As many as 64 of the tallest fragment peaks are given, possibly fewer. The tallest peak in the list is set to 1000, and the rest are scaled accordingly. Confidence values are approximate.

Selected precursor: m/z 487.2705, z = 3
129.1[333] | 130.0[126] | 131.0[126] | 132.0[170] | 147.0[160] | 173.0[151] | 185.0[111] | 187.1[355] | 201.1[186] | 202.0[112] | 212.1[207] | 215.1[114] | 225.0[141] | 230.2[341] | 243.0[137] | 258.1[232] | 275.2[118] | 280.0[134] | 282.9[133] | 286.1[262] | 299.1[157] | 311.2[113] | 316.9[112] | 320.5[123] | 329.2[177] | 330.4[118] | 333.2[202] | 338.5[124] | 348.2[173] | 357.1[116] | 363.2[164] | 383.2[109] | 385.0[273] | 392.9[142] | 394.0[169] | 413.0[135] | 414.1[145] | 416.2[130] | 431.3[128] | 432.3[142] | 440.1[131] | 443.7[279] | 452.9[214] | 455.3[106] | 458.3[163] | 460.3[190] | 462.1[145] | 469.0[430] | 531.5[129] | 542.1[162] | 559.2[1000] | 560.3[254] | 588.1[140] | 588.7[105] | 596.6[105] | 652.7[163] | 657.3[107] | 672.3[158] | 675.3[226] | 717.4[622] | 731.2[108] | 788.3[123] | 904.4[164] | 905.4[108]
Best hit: M[Oxidation]KALQSLIPNSNK (confidence 0.99)
Modified residues: oxidation on M1
Elemental formula: C62H110N18O20S
Mass error: +2.2 ppm
Intensity explained: 28%
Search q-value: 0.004
Order not fixed by the main ion series: M1-L4, Q5-S6, S11-N12
Interpreted peaks:
mz,ion
129.1,y1-H2O
147.0,y1
258.1,b2-H2O
329.2,b3-H2O or b6-H2O++
338.5,b6++
348.2,y3
460.3,b4
462.1,y4
559.2,y5
560.3,y5 iso1
672.3,y6
675.3,b6
788.3,b7

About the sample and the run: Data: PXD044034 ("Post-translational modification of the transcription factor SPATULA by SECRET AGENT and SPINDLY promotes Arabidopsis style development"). The sample material stems from Arabidopsis thaliana. Digest: trypsin. Instrument: Orbitrap Fusion; fragmentation: HCD. Fragment m/z values are accurate only to about 0.5.